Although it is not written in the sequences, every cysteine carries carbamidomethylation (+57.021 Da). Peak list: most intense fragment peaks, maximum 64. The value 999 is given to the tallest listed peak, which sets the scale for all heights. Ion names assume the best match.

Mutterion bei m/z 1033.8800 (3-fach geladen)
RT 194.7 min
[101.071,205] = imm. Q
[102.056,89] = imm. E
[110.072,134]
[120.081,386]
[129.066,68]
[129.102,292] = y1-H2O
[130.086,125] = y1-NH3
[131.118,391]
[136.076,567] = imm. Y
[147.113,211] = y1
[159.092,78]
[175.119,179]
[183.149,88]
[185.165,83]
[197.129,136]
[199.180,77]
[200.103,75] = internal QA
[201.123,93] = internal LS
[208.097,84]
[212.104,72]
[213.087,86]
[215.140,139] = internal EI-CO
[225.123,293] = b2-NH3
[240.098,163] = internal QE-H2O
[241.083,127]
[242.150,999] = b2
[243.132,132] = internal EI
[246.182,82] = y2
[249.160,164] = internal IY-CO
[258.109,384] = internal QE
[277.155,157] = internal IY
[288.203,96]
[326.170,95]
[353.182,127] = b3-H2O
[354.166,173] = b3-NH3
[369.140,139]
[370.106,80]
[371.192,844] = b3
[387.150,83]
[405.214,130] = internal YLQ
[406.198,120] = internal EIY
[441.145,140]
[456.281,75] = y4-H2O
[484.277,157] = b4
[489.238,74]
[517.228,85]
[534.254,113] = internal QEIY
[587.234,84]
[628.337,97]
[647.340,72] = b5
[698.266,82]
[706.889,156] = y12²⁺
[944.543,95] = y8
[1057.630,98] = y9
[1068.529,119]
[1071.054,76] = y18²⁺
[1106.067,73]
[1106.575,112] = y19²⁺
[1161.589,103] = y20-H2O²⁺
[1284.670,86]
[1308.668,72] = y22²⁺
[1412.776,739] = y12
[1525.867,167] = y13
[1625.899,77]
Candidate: LQEIYLQAEEQ(deam)EVLPEELSNRLEVVK
Estimated confidence: tentative, 60%
Not ruled out: LQEIYLQAEEQEVLPEELSNRLEVVK picked at isotope +1 (speculative, 25%)
Species: Homo sapiens
Measured neutral mass: 3098.618 Da

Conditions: Species: Homo sapiens. Conditions of this sample: material: peripheral blood mononuclear cells; treatment: inflammatory stimulation; extract: cytoplasmic protein fraction; method: Q Exactive, shotgun LC-MS/MS. Proteins were cut into peptides with trypsin. The data were collected using HCD fragmentation.